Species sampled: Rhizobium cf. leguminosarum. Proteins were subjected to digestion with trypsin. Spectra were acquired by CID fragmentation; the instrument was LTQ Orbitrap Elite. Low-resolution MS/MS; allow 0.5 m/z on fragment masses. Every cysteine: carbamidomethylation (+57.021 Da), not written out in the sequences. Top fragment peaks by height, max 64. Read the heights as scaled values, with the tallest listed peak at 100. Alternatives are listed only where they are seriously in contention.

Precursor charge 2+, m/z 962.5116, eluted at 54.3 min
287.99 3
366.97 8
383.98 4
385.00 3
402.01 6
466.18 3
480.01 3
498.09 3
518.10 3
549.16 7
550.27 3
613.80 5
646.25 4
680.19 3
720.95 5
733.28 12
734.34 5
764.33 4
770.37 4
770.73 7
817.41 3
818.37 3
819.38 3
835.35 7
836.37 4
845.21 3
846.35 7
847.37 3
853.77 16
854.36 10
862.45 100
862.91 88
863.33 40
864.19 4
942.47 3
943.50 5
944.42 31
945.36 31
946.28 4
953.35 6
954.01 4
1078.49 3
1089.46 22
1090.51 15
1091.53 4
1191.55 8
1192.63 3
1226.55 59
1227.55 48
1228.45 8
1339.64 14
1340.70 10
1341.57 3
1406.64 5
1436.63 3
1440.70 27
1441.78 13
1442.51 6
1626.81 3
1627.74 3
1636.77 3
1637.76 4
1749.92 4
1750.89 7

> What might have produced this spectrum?
#1 SLPSVTIHENLSQTEIR (99%)

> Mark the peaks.
862.45 = y15 2+; 1226.55 = y10; 1227.55 = y10 isotope; 1440.70 = y12; 1089.46 = y9; 853.77 = y15-H2O 2+ or y15-NH3 2+; 1090.51 = y9 isotope; 1339.64 = y11; 1441.78 = y12 isotope; 733.28 = y6; 1340.70 = y11 isotope; 1191.55 = b11; 366.97 = b4-H2O; 835.35 = b8; 846.35 = y7; 613.80 = y10 2+; 720.95 = y12 2+; 1406.64 = b13; 734.34 = y6 isotope; 646.25 = y5; 1749.92 = b16; 836.37 = b8 isotope; 1637.76 = b15 isotope; 770.37 = y13 2+; 1636.77 = b15; 817.41 = b8-H2O; 1626.81 = y14; 1192.63 = b11 isotope; 847.37 = y7 isotope; 518.10 = y4; 287.99 = y2; 1078.49 = b10; 680.19 = b7-H2O; 466.18 = b5-H2O; 1627.74 = y14 isotope; 942.47 = y8-H2O

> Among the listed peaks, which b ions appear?
b8, b10, b11, b13, b15 and b16.